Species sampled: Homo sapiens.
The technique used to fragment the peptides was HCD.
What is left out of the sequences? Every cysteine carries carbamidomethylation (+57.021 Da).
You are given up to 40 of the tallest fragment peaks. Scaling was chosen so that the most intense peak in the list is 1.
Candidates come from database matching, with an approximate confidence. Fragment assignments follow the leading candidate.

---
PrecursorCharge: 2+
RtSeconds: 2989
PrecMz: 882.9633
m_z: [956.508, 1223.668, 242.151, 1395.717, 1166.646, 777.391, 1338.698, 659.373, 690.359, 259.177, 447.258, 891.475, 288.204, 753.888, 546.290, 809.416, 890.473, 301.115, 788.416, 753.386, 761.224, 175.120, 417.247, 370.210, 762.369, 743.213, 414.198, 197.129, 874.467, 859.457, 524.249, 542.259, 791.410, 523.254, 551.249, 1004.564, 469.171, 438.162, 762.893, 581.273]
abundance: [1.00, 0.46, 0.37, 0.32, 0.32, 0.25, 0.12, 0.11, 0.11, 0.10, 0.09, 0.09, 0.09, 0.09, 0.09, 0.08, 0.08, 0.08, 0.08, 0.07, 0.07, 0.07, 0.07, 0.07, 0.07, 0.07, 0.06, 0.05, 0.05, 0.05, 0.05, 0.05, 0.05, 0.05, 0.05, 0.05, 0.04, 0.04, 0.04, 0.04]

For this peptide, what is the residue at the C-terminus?
Arginine, i.e. R.

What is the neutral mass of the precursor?
The calculation (m/z − 1.00728) × 2 returns 1763.912 Da.

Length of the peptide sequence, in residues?
17 residues in total.

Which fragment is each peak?
175.120 = y(1); 242.151 = b(3); 288.204 = y(2); 301.115 = internal QGD; 370.210 = b(4); 414.198 = internal LQGD; 417.247 = y(3); 524.249 = b(6)-H2O; 542.259 = b(6); 546.290 = y(4); 581.273 = b(7)-H2O; 659.373 = y(5); 753.386 = y(14)-H2O++; 753.888 = y(14)-H2O++ isotope; 788.416 = y(6); 791.410 = b(9)-H2O; 809.416 = b(9); 859.457 = y(7); 956.508 = y(8); 1166.646 = y(10); 1223.668 = y(11); 1338.698 = y(12); 1395.717 = y(13)

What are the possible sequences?
GALQGDGPLPAELEELR
Match confidence: firm

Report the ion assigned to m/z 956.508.
m/z: 956.508 | Ion: y(8) | Description: the last 8 residues (PAELEELR), charge 1+

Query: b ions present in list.
b3, b4, b6 and b9.

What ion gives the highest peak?
Assignment for m/z 956.508: y(8), i.e. the last 8 residues (PAELEELR), charge 1+.

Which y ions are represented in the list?
y1, y2, y3, y4, y5, y6, y7, y8, y10, y11, y12 and y13.